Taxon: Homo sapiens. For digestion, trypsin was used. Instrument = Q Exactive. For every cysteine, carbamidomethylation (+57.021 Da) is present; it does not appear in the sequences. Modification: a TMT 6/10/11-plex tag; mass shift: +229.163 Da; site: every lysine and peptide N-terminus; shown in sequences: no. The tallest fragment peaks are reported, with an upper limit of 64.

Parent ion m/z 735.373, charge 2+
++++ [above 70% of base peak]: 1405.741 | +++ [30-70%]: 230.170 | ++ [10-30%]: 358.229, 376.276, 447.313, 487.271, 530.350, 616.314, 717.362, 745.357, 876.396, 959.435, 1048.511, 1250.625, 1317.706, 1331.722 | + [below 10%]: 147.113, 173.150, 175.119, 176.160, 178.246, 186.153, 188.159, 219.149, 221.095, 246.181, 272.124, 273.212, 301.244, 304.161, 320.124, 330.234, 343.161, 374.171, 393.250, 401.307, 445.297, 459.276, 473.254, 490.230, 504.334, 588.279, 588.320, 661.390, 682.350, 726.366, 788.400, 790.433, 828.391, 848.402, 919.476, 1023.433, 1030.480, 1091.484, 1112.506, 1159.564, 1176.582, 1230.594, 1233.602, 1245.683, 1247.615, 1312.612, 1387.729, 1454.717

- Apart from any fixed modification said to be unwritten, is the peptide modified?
  Yes, the peptide has oxidation on M6.

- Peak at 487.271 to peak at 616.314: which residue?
  The step is 129.043; glutamate (E) has residue mass 129.043 and matches it.

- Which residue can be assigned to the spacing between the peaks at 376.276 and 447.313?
  A residue mass of 71.037, that of alanine (A), matches the observed gap of 71.037.

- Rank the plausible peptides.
  QEEEMM(+15.99)AK [98%]

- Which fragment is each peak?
  tag ion at 230.170, b4 at 745.357, b1 at 358.229, b5 at 876.396, b3 at 616.314, y1 at 376.276, b2 at 487.271, y2 at 447.313, y7-64 at 1048.511, y3-64 at 530.350, a4 at 717.362, b6-64 at 959.435, a1 at 330.234, y4-64 at 661.390, y5-64 at 790.433, y6-64 at 919.476, a3 at 588.320, a2 at 459.276, a5 at 848.402, precursor-18^2 at 726.366, y7 at 1112.506, b6 at 1023.433

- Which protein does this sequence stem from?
  Myosin-9 (MYH9, P35579), residues 843 to 850.

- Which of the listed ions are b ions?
  b1, b2, b3, b4, b5 and b6.

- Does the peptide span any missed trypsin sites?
  No site was missed.